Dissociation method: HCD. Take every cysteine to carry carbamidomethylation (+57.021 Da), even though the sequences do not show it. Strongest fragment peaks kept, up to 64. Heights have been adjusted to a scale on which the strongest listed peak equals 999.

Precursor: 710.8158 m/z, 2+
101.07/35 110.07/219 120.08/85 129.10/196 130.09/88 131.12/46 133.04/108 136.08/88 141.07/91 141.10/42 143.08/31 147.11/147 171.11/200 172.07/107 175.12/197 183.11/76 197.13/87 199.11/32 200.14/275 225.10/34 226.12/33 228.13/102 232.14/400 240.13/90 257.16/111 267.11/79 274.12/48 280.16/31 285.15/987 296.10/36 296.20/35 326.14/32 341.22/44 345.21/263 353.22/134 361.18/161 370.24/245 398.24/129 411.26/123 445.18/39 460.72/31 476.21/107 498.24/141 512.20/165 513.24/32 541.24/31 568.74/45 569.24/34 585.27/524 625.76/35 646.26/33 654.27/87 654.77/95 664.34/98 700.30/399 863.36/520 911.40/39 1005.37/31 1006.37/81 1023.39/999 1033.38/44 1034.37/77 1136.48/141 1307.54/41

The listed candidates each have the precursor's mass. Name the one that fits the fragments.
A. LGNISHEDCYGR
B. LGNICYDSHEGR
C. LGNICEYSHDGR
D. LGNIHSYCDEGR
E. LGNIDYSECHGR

Choice B (LGNICYDSHEGR). The matched b and y ions number 12 for A, 17 for B, 13 for C, 14 for D and 12 for E.

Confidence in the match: 99%
What each peak is:
imm H	110.07
imm C(cam)	133.04
imm Y	136.08
b2+	171.11
GN internal	172.07
y1+	175.12
NI-CO internal	200.14
SH internal	225.10
NI internal	228.13
y2+	232.14
a3+	257.16
HE internal	267.11
IC internal	274.12
b3+	285.15
y3+	361.18
a4+	370.24
b4+	398.24
GNIC internal	445.18
y4+	498.24
y8++	512.20
b5-NH3+	541.24
y9++	568.74
y5+	585.27
y10++	625.76
y11++	654.27
y11++ M+1	654.77
y6+	700.30
y7+	863.36
y8-H2O+	1005.37
y8-NH3+	1006.37
y8+	1023.39
y9+	1136.48
y11+	1307.54